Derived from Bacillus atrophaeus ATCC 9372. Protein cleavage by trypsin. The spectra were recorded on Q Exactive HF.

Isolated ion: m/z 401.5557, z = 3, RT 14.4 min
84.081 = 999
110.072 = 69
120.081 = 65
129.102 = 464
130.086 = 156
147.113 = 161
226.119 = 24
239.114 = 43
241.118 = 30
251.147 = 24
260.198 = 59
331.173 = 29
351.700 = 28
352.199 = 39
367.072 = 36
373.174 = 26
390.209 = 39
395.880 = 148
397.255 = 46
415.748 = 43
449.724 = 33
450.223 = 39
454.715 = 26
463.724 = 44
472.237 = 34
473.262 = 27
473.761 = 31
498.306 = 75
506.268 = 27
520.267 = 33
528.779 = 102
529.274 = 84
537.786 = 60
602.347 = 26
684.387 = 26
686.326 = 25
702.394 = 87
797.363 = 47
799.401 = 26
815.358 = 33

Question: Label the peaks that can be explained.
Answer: 147.113: y(1), 260.198: y(2), 397.255: y(3), 498.306: y(4), 702.394: y(6), 351.700: y(6) 2+, 415.748: y(7) 2+, 473.262: y(8) 2+, 537.786: y(9) 2+, 373.174: b(3), 472.237: b(8) 2+, 528.779: b(9) 2+, 129.102: y(1)-H2O, 130.086: y(1)-NH3, 684.387: y(6)-H2O, 529.274: y(9)-NH3 2+, 241.118: b(2)-NH3, 463.724: b(8)-NH3 2+, 520.267: b(9)-NH3 2+, 395.880: p-NH3 3+, 239.114: internal TH, 352.199: internal THL, 84.081: imm K-NH3, 110.072: imm H, 120.081: imm F, 473.761: y(8) 2+ iso1

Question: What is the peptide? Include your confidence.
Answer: KEDKGFTHLK, confident, 99%

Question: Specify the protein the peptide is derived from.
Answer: Spore membrane component (BATR1942_09340, A0ABM5LYI6), residues 206 to 215.

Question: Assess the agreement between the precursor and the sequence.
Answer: The computed m/z is 401.5558; the error is therefore -0.2 ppm.

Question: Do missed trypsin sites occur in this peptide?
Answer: Missed cleavages: 2; C-terminal to K1 and K4.